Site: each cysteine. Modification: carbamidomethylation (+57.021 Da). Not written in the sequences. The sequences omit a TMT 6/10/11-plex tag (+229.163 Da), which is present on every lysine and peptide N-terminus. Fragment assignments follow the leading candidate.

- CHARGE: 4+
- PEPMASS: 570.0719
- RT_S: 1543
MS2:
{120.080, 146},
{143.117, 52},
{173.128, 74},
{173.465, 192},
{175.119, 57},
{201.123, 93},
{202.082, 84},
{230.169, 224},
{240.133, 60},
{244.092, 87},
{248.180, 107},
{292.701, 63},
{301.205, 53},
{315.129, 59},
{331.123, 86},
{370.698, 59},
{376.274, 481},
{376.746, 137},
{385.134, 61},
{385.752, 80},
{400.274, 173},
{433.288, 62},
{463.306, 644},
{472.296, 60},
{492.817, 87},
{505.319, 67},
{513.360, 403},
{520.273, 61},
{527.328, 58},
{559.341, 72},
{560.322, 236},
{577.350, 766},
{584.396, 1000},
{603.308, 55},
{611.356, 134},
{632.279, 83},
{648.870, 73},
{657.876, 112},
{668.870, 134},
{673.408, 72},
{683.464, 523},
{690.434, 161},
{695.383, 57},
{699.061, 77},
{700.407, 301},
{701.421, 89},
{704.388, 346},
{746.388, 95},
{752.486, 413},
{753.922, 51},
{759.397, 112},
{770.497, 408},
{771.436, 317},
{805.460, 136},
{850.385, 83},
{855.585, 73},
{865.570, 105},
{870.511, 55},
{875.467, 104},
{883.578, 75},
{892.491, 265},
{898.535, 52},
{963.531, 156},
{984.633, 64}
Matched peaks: 584.396 b4 | 577.350 y3 | 463.306 y2 | 683.464 b5 | 376.274 y1 | 752.486 b6-H2O | 770.497 b6 | 513.360 b3 | 892.491 y6 | 560.322 y3-NH3 | 230.169 intact tag | 400.274 b2 | 690.434 y4 | 963.531 y7 | 805.460 y5 | 865.570 b7-H2O | 875.467 y6-NH3 | 201.123 int(SL) | 244.092 int(NE) | 331.123 int(SNE) | 202.082 int(SN) | 883.578 b7 | 173.128 int(SL-CO) | 855.585 a7 | 673.408 y4-NH3 | 559.341 y3-H2O | 984.633 b8 | 315.129 int(NEA) | 301.205 b1
Peptide: AVIAVSLTSNEASDLNSK (99%)
Molecular formula: C92[13C]8H171N23[15N]2O34; Monoisotopic mass: 2276.2629 Da; Source protein: H/ACA ribonucleoprotein complex subunit 2 (CTHT_0066810, G0SGM0); Species: Chaetomium thermophilum; Order not fixed by the main ion series: S9-E11

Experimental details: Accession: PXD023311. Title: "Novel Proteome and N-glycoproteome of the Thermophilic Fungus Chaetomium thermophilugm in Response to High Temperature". Taxon: Thermochaetoides thermophila. The sample: strain: CGMCC 3.17990; material: mycelium; medium: CCM medium; time: 3 days growth; temperature: 30, 50 and 55 °C mixed in one TMT set; fraction: 5. Digestion: trypsin. Mass spectrometer Q Exactive Plus, fragmentation HCD.